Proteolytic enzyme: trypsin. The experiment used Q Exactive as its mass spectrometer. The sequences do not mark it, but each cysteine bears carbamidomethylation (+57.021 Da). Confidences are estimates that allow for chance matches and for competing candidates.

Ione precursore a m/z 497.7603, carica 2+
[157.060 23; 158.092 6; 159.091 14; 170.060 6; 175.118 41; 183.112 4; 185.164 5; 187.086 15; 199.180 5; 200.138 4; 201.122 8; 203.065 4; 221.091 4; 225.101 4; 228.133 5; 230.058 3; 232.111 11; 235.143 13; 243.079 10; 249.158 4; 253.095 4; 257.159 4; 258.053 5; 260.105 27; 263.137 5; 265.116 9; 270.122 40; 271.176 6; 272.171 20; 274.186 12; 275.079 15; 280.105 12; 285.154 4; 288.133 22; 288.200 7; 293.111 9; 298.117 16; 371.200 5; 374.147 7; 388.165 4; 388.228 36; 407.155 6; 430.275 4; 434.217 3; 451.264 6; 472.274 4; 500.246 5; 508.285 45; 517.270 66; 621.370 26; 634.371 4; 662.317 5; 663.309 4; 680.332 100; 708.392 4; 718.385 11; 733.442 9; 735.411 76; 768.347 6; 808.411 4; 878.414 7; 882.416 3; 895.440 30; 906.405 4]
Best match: VCNLGYLR
Estimated confidence: secure, 99%
Mass error: -0.5 ppm; Share of listed intensity explained: 35%; Backbone bonds with an ion: 7 of 7
Assignments:
[157.060 23 <?>; 158.092 6 <y1-NH3>; 159.091 14 <?>; 170.060 6 <?>; 175.118 41 <y1>; 183.112 4 <?>; 185.164 5 <?>; 187.086 15 <?>; 199.180 5 <?>; 200.138 4 <?>; 201.122 8 <?>; 203.065 4 <?>; 221.091 4 <?>; 225.101 4 <?>; 228.133 5 <?>; 230.058 3 <?>; 232.111 11 <a2>; 235.143 13 <?>; 243.079 10 <?>; 249.158 4 <?>; 253.095 4 <?>; 257.159 4 <?>; 258.053 5 <?>; 260.105 27 <b2>; 263.137 5 <?>; 265.116 9 <?>; 270.122 40 <?>; 271.176 6 <y2-NH3>; 272.171 20 <?>; 274.186 12 <?>; 275.079 15 <?>; 280.105 12 <?>; 285.154 4 <int. NLG>; 288.133 22 <?>; 288.200 7 <y2>; 293.111 9 <?>; 298.117 16 <?>; 371.200 5 <?>; 374.147 7 <b3>; 388.165 4 <int. CNL>; 388.228 36 <?>; 407.155 6 <?>; 430.275 4 <?>; 434.217 3 <?>; 451.264 6 <y3>; 472.274 4 <?>; 500.246 5 <?>; 508.285 45 <y4>; 517.270 66 <?>; 621.370 26 <y5>; 634.371 4 <?>; 662.317 5 <?>; 663.309 4 <?>; 680.332 100 <?>; 708.392 4 <?>; 718.385 11 <y6-NH3>; 733.442 9 <?>; 735.411 76 <y6>; 768.347 6 <?>; 808.411 4 <?>; 878.414 7 <y7-NH3>; 882.416 3 <?>; 895.440 30 <y7>; 906.405 4 <?>]